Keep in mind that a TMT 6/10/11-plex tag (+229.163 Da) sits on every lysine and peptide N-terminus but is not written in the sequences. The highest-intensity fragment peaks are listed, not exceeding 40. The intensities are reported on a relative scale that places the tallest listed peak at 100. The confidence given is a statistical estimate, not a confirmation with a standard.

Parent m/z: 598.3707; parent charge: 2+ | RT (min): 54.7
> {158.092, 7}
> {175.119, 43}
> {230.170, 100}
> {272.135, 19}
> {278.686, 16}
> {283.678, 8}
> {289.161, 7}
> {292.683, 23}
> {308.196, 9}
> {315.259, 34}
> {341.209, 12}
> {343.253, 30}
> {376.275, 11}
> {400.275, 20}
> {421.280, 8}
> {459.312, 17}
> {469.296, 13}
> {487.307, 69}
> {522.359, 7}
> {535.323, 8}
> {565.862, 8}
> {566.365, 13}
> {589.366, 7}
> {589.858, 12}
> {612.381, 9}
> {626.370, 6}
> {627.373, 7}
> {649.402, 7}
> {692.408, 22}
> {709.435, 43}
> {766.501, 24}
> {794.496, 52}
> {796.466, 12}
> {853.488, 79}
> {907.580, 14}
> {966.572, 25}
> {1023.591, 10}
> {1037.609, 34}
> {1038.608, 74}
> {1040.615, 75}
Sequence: IGSPPIINR [99%]
PTMs: only the fixed ones; Elemental formula: C51[13C]4H95N14[15N]O14; Calculated monoisotopic mass: 1194.7287 Da; Intensity explained: 66%; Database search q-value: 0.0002; Protein: Bent, isoform F (bt, D1YSG0); Organism: Drosophila melanogaster; Neutral mass: 1194.727 Da
Fragment ions:
158.09 y1-17
175.12 y1
230.17 tag ion
272.14 y2-17
289.16 y2
308.20 int. PPI
315.26 a1
343.25 b1
400.28 b2
421.28 int. PPII
459.31 a3
469.30 b3-18
487.31 b3
535.32 int. PPIIN
589.37 p-18^2
589.86 p-17^2
612.38 y5
692.41 y6-17
709.44 y6
766.50 a6
794.50 b6
796.47 y7
853.49 y8
907.58 b7

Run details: The sample is from Drosophila melanogaster. Experimental condition: run type: fraction series; strain: w1118; material: thorax (skeletal muscle), male; mixed conditions: age 1 week and 8 weeks; fraction: 1. Protein digestion was performed with trypsin. The fragmentation method was HCD, and the measurements were made on Orbitrap Fusion.